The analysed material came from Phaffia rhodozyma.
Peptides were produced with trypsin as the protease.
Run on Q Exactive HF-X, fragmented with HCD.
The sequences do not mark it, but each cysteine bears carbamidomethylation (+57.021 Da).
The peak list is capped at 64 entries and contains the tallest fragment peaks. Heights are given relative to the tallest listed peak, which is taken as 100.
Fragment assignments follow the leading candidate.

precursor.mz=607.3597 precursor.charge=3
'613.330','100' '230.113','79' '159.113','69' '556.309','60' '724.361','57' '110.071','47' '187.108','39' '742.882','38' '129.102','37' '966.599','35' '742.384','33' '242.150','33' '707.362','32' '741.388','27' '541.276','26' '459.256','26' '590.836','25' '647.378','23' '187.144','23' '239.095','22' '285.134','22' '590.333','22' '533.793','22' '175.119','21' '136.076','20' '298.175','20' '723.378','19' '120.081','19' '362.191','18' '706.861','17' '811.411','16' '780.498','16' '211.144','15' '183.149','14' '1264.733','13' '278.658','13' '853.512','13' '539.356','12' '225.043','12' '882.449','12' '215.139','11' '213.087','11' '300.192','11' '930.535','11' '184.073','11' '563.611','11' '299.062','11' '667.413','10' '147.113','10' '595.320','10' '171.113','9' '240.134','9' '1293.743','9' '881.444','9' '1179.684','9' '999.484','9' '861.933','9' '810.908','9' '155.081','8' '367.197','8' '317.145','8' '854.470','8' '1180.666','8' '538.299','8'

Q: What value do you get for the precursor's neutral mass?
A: Neutral mass = 3 × (m/z − 1.00728) = 1819.057 Da.

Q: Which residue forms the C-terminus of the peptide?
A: The residue is lysine (K).

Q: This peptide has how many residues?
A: 18 residues.

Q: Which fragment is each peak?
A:
* 147.11 = y1
* 459.26 = y5
* 556.31 = y6
* 278.66 = y6++
* 613.33 = y7
* 741.39 = y8
* 854.47 = y9
* 1264.73 = y13
* 187.11 = b2
* 300.19 = b3
* 853.51 = b8
* 966.60 = b9
* 129.10 = y1-H2O
* 538.30 = y6-H2O
* 595.32 = y7-H2O
* 723.38 = y8-H2O
* 724.36 = y8-NH3
* 362.19 = y8-H2O++
* 159.11 = a2
* 298.18 = PLS internal

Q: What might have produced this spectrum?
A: SVLQKPLSLIQGPPGTGK (confidence 99%)